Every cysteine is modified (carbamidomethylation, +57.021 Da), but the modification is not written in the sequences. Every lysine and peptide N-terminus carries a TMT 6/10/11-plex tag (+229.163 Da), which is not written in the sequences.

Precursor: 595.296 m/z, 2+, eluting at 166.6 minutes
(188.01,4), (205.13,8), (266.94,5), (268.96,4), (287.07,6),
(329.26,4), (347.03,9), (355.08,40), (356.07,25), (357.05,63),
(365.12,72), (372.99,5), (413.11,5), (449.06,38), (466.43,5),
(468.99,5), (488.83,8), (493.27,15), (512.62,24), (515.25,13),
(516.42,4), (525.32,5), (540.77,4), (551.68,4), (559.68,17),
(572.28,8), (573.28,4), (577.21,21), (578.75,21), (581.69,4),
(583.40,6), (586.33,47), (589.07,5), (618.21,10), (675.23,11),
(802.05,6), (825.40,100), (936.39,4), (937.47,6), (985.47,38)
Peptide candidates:
1) VGEGPGVCW [confident, 99%]
Calculated mass: 1188.5800 Da
From protein: Aminopeptidase B (Rnpep, O09175)
Location: 144-152
Measured neutral mass: 1188.577 Da
Fragment annotation: 205.13 [y1+] | 365.12 [y2+] | 618.21 [y5+] | 675.23 [y6+] | 329.26 [b1+] | 515.25 [b3+] | 572.28 [b4+] | 825.40 [b7+] | 985.47 [b8+] | 188.01 [y1-NH3+] | 347.03 [y2-H2O+] | 586.33 [parent-H2O++] | 516.42 [b3+ 13C] | 573.28 [b4+ 13C]

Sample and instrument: The sample under study is from Rattus norvegicus. Experimental condition: strain: Han Wistar (RjHan:WI); time: 12 weeks on diet; diet: CDAA and CSAA animals mixed in one TMT plex. Enzyme: trypsin. Spectra were recorded on Orbitrap Fusion Lumos using CID fragmentation. Fragment masses are of low resolution, good to about 0.5 m/z.